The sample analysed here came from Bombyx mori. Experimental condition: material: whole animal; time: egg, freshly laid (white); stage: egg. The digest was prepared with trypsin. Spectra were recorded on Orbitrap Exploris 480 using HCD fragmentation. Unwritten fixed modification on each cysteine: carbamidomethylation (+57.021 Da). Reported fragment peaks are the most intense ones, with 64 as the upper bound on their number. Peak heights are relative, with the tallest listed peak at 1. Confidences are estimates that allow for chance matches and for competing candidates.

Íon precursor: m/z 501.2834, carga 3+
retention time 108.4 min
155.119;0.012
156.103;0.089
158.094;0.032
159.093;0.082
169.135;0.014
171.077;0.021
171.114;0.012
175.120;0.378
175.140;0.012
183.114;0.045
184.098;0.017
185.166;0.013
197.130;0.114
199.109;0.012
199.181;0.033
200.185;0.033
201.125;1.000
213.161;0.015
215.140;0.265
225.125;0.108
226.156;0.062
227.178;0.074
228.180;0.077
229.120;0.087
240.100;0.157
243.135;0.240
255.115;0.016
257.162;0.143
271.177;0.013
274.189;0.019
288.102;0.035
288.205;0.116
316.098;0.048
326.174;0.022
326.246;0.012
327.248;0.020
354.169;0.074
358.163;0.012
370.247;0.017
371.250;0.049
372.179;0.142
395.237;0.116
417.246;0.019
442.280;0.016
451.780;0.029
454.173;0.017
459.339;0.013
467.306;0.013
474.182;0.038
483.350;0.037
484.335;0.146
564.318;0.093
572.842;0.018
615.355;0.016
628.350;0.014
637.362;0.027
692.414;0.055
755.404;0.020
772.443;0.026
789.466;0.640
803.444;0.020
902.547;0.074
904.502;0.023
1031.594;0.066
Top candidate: DIELEIPKFEIR, 99%
PTMs: none; Matched intensity: 70%; Cleavages seen: 10 of 11; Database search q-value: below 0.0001; Neutral mass: 1500.828 Da; Order taken from the database: D1-I2
Identified fragments: y1-NH3 at 158.094; y1 at 175.120; a2 at 201.125; internal IE-CO at 215.140; internal IE-H2O at 225.125; internal PK at 226.156; b2 at 229.120; internal IE at 243.135; y2-NH3 at 271.177; y2 at 288.205; internal ELE-H2O at 354.169; b3 at 358.163; internal ELE at 372.179; y6++ at 395.237; y3 at 417.246; y7++ at 451.780; y4 at 564.318; y9++ at 572.842; internal PKFEI at 615.355; y10++ at 637.362; y5 at 692.414; y6-NH3 at 772.443; y6 at 789.466; y7 at 902.547; y8 at 1031.594